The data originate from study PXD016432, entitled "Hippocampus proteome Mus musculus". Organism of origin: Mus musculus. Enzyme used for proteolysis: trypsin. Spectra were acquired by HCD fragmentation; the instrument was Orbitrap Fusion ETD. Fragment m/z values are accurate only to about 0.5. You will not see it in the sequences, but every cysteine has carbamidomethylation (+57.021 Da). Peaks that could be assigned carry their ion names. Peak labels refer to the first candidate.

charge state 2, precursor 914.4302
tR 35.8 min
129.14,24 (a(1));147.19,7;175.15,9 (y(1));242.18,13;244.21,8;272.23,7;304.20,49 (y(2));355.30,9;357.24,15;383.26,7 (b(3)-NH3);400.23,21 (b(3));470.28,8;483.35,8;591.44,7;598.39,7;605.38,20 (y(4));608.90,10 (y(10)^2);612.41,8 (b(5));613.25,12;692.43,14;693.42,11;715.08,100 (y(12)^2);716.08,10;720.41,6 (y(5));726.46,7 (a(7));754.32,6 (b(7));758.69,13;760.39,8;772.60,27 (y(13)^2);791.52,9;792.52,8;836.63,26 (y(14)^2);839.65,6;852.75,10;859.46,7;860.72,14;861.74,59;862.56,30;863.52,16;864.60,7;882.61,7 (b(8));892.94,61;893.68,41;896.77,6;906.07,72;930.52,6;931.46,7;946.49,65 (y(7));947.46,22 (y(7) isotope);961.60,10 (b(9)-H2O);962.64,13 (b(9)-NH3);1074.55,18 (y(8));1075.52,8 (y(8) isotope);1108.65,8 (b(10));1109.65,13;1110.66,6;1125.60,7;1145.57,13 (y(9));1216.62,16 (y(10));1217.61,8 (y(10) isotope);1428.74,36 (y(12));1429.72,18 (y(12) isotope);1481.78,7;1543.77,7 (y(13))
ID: [Carbamyl]-IKDPDAAKPEDWDER, probability 85%
PTMs: carbamylation on the N-terminus; Formula: C78H118N22O29; Monoisotopic mass: 1826.8435 Da; Matched intensity: 51%; Bond coverage: 11 of 14; Protein: Calreticulin (Calr, P14211); Neutral mass: 1826.846 Da; Residues the ladder does not order: P4-D5, P9-E10, W12-D13